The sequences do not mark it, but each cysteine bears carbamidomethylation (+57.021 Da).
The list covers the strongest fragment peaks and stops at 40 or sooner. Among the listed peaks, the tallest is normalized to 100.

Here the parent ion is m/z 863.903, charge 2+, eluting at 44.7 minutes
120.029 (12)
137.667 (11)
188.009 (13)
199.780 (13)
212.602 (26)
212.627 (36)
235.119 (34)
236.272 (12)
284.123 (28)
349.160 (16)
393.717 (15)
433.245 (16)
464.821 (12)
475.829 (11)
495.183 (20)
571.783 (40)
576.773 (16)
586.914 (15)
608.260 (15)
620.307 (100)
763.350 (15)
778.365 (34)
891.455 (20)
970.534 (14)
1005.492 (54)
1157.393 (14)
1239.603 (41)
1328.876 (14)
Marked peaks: {"495.183": "y3", "608.260": "y4", "778.365": "y5", "891.455": "y6", "1005.492": "y7", "571.783": "y8^2+", "1239.603": "y9", "620.307": "y9^2+", "284.123": "b3-H2O", "235.119": "internal-PH", "349.160": "internal-PHN"}
Proposed peptides:
- DSVADPHNLK(+42.01)ICCR	0.99
Modified residues: acetylation on K10
Formula: C70H115N23O24S2
Intensity explained: 60%
Cleavages seen: 7 of 13
Measured neutral mass: 1725.791 Da

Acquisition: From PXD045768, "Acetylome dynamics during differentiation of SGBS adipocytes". The sample was obtained from Homo sapiens. Experimental condition: strain: SGBS; material: differentiating adipocytes (cells); treatment: adipogenic differentiation; extract: acetyl-lysine immunoaffinity enriched peptides. Proteolysis: trypsin. Spectra were acquired on Q Exactive HF.